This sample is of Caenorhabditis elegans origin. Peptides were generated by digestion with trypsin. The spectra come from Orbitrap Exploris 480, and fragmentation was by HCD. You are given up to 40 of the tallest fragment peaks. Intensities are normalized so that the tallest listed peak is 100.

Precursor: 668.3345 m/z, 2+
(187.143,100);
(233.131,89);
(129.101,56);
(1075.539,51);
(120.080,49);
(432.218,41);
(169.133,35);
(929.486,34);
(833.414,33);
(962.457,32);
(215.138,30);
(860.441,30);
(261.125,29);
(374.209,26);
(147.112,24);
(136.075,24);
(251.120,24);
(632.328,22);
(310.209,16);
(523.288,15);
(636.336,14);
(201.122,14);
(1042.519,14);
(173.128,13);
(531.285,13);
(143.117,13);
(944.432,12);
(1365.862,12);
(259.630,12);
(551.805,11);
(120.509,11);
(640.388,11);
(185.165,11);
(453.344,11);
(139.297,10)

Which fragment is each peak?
[(147.112, "y1 +K"), (523.288, "y4 +NYV"), (833.414, "y6 +FY"), (962.457, "y7 +E"), (1075.539, "y8 +L"), (261.125, "b2 +M[Oxidation]L"), (374.209, "b3 +L"), (129.101, "y1-H2O"), (310.209, "b3-CH4SO"), (233.131, "a2"), (636.336, "p-CH4SO^2"), (120.080, "imm. F"), (136.075, "imm. Y")]

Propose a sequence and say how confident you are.
M[Oxidation]LLEFYNYVK 99%

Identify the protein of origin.
Serine/threonine-protein phosphatase 5 (pph-5, Q9NES8), residues 211 to 220.